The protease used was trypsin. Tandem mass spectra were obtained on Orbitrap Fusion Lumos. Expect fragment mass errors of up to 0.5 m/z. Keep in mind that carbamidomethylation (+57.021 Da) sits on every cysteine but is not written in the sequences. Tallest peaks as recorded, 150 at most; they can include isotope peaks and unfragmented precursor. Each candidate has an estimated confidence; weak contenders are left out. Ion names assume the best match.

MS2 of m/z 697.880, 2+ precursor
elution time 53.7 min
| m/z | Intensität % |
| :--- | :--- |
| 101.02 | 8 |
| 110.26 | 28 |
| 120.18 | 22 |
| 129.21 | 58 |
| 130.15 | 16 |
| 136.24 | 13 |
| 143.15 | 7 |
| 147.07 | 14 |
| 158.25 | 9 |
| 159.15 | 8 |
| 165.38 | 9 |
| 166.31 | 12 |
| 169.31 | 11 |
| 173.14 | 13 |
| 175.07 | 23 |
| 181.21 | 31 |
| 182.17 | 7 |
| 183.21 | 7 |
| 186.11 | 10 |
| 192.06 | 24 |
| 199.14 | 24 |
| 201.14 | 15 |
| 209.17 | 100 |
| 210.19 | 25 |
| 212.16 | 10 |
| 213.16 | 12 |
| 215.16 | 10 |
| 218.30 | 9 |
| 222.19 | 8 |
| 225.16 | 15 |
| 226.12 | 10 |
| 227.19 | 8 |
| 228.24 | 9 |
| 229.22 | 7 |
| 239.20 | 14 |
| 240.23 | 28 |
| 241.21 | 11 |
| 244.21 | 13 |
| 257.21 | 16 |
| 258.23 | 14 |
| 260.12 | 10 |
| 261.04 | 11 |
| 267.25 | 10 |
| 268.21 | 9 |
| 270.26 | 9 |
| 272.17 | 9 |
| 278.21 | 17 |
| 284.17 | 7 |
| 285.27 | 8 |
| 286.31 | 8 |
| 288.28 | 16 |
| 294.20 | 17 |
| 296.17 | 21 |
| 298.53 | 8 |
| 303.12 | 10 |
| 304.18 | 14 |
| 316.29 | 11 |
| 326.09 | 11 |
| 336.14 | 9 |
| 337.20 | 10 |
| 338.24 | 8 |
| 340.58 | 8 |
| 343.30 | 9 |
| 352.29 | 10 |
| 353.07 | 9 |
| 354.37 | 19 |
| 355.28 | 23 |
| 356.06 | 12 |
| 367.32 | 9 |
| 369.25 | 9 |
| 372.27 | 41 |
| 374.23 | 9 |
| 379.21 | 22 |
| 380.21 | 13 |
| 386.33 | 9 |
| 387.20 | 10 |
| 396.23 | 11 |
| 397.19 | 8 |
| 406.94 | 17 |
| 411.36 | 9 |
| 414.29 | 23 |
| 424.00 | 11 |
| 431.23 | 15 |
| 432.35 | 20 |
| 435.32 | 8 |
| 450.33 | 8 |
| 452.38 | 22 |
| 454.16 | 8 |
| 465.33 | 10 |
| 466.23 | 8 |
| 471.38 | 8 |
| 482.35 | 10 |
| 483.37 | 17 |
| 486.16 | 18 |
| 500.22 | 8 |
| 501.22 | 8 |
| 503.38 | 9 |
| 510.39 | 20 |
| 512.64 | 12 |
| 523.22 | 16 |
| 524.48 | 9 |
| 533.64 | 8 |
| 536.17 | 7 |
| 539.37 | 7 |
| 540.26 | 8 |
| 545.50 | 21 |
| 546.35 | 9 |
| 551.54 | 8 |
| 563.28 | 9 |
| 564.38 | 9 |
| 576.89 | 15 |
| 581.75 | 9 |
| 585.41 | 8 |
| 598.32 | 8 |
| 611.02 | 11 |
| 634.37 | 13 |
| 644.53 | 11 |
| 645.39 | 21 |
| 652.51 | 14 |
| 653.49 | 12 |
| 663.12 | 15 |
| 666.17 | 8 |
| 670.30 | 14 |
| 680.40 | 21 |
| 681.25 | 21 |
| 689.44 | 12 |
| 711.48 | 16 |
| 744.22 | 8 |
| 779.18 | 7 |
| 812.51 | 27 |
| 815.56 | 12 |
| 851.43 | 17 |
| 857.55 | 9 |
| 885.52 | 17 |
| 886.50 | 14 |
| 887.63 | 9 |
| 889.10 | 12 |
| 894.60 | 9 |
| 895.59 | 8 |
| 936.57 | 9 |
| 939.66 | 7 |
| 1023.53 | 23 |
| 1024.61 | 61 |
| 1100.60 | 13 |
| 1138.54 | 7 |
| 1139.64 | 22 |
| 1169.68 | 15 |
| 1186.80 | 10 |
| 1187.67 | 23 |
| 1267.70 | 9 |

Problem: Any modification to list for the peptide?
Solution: Negative.

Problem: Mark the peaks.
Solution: 147.07 is y1 +K; 294.20 is y2 +F; 431.23 is y3 +H; 545.50 is y4 +N; 644.53 is y5 +V; 372.27 is y6^2 +V; 885.52 is y8 +AA; 1186.80 is y11 +STI; 209.17 is b2 +AH; 296.17 is b3 +S; 510.39 is b5 +TI; 652.51 is b7 +AA; 551.54 is b11^2; 129.21 is y1-18; 278.21 is b3-18; 379.21 is b4-18; 563.28 is b6-18; 634.37 is b7-18; 181.21 is a2; 369.25 is a4; 482.35 is a5; 110.26 is imm. H; 120.18 is imm. F; 546.35 is y4 13C

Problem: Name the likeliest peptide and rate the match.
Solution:
#1 AHSTIAAVVNHFK | very high, 99%

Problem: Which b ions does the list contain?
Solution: b2, b3, b5, b7 and b11.

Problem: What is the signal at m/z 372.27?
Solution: m/z 372.27 = y6^2; the last 6 residues (VVNHFK), charge 2+.

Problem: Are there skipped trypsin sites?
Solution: Zero.